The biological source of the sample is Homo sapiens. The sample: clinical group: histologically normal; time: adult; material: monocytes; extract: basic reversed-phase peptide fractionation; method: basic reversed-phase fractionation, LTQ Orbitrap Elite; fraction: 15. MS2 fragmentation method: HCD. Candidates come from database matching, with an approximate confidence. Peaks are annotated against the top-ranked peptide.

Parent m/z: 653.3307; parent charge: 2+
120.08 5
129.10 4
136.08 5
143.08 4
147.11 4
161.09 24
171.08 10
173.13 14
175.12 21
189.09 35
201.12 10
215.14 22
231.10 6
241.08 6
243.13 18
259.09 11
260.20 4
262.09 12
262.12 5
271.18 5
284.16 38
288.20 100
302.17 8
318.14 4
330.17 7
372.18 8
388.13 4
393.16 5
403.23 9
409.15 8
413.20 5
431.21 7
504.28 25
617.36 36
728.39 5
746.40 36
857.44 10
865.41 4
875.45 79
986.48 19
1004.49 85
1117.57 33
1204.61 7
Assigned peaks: 161.09 [a2] | 171.08 [b2-H2O] | 173.13 [int(SL-CO)] | 175.12 [y1] | 189.09 [b2] | 201.12 [int(SL)] | 215.14 [int(LT)] | 231.10 [int(EE-CO)] | 241.08 [int(EE-H2O)] | 243.13 [int(LE)] | 259.09 [int(EE)] | 271.18 [y2-NH3] | 284.16 [b3-H2O] | 288.20 [y2] | 302.17 [b3] | 330.17 [int(SLE)] | 372.18 [int(LEE)] | 388.13 [int(EEE)] | 403.23 [y3] | 413.20 [b4-H2O] | 431.21 [b4] | 504.28 [y4] | 617.36 [y5] | 728.39 [y6-H2O] | 746.40 [y6] | 857.44 [y7-H2O] | 875.45 [y7] | 986.48 [y8-H2O] | 1004.49 [y8] | 1117.57 [y9] | 1204.61 [y10]
Putative peptide: TSLEEELTDLR, probability 99%
Mods: none
Mass error: +0.7 ppm
Cleavages seen: 10 of 10
Species: Homo sapiens
Neutral mass: 1304.647 Da